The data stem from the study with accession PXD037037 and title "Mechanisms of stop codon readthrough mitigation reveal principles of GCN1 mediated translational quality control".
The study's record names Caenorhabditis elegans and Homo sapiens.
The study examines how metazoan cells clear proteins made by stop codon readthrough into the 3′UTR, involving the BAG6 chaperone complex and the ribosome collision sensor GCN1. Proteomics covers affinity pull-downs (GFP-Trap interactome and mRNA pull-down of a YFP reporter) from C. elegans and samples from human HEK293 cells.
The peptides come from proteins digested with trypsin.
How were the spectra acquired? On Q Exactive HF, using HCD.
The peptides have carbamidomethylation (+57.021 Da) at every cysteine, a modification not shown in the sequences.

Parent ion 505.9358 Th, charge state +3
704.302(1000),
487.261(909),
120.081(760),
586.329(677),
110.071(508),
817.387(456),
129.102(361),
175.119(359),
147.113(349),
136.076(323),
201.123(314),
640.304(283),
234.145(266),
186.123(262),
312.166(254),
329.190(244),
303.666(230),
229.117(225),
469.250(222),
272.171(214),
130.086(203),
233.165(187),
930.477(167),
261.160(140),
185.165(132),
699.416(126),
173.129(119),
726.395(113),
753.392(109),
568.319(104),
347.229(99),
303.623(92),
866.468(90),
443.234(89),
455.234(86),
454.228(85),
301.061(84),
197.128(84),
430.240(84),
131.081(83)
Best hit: M(+15.99)RN(+0.98)GIDILVGTPGR (0.95)
Calculated mass: 1514.7875 Da; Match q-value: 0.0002; Protein match: Nucleolar RNA helicase 2 (DDX21, Q9NR30); Taxon: Homo sapiens
Assignments: 175.119 = y_1, 201.123 = internal ID-CO, 229.117 = internal ID, 312.166 = y_3-NH3, 329.190 = y_3, 430.240 = y_4, 469.250 = y_5-H2O, 487.261 = y_5, 568.319 = y_6-H2O, 586.329 = y_6, 640.304 = b_6-CH4SO, 699.416 = y_7, 704.302 = b_6, 753.392 = b_7-CH4SO, 817.387 = b_7, 866.468 = b_8-CH4SO, 930.477 = b_8